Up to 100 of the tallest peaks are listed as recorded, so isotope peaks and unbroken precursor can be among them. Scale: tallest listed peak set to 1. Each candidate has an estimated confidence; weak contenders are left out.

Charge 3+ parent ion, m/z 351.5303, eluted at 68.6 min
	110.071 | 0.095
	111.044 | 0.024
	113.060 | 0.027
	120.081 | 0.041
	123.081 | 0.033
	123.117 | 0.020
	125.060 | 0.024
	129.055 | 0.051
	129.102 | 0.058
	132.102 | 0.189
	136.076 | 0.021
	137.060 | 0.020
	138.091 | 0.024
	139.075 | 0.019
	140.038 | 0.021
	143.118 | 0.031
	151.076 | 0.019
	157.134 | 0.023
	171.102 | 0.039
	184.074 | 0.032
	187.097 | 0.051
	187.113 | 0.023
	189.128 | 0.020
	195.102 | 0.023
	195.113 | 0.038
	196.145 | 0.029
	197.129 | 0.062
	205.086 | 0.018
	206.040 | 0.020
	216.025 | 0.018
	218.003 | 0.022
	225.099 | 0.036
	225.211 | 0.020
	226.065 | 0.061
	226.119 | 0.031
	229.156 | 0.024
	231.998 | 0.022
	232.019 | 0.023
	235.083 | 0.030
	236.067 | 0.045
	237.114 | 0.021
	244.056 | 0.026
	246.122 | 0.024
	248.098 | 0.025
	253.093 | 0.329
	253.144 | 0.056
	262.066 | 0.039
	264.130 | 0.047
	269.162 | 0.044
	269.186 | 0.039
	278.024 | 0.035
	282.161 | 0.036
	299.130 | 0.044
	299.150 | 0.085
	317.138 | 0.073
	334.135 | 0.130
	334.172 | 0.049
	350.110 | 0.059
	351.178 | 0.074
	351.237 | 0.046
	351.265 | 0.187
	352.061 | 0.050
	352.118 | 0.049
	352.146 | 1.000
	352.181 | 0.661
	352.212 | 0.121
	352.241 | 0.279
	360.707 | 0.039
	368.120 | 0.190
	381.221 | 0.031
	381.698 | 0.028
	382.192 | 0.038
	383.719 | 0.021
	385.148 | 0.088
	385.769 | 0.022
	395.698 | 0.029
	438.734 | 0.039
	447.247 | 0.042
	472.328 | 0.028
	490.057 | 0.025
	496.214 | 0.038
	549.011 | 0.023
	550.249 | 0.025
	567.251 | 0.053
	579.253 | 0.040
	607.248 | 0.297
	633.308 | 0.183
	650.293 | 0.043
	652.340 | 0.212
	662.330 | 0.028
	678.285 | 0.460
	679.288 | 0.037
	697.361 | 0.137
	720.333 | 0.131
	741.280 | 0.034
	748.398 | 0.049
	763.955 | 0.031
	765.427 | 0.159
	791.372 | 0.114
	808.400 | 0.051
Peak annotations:
y1+ +L	132.102
b2+ +DH	253.093
b3+ +D	368.120
b4+ +K	496.214
b5+ +A	567.251
b7+ +LQ	808.400
b2-H2O+	235.083
b6-H2O+	662.330
b7-NH3+	791.372
b7-H2O++	395.698
a2+	225.099
imm(H)	110.071
ID: DHDKALQLL, almost certain
Mass error: +2.7 ppm
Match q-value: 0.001
Protein match: Zinc finger FYVE domain-containing protein 26 (ZFYVE26, Q68DK2)
Location: 1593-1601
Species: Homo sapiens
Measured neutral mass: 1051.569 Da

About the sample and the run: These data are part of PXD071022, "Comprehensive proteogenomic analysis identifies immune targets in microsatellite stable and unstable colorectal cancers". Source organism: Homo sapiens. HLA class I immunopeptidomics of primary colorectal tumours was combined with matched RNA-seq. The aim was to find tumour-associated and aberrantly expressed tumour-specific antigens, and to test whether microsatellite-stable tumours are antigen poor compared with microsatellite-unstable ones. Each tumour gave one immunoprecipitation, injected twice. Sample details: material: primary tumor tissue (colon); clinical group: colorectal adenocarcinoma; extract: HLA class I peptides (W6/32 immunoprecipitation). The peptides went into the measurement without being digested by a protease. MS used: Orbitrap Ascend.